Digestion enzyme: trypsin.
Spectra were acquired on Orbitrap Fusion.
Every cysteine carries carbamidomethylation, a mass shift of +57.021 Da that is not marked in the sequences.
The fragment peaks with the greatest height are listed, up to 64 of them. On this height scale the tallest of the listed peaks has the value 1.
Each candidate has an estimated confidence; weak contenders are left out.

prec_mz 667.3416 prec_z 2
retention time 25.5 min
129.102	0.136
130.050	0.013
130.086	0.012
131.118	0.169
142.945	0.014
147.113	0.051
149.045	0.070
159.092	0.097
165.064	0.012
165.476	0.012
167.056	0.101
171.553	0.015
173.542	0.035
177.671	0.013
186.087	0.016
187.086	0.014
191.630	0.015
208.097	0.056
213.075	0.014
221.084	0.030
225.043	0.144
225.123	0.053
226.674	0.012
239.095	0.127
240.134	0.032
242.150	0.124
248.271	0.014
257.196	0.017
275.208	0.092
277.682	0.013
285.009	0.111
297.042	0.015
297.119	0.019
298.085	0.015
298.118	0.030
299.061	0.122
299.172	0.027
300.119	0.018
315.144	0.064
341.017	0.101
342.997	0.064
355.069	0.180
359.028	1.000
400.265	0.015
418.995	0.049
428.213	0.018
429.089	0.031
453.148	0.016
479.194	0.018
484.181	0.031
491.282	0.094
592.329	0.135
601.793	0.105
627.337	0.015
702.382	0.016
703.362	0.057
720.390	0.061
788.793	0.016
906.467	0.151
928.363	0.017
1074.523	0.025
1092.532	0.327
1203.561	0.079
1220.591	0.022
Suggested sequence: IQGEWQTSEKK
Match probability: 0.99
Competing matches: none
Mods: none
Mass error: +0.9 ppm
Cleavages seen: 9 of 10
Ions assigned: 147.113 y1+ | 275.208 y2+ | 491.282 y4+ | 592.329 y5+ | 720.390 y6+ | 906.467 y7+ | 1092.532 y9+ | 1220.591 y10+ | 242.150 b2+ | 299.172 b3+ | 428.213 b4+ | 129.102 y1-H2O+ | 130.086 y1-NH3+ | 257.196 y2-H2O+ | 702.382 y6-H2O+ | 703.362 y6-NH3+ | 1074.523 y9-H2O+ | 1203.561 y10-NH3+ | 601.793 y10-H2O++ | 225.123 b2-NH3+ | 159.092 imm. W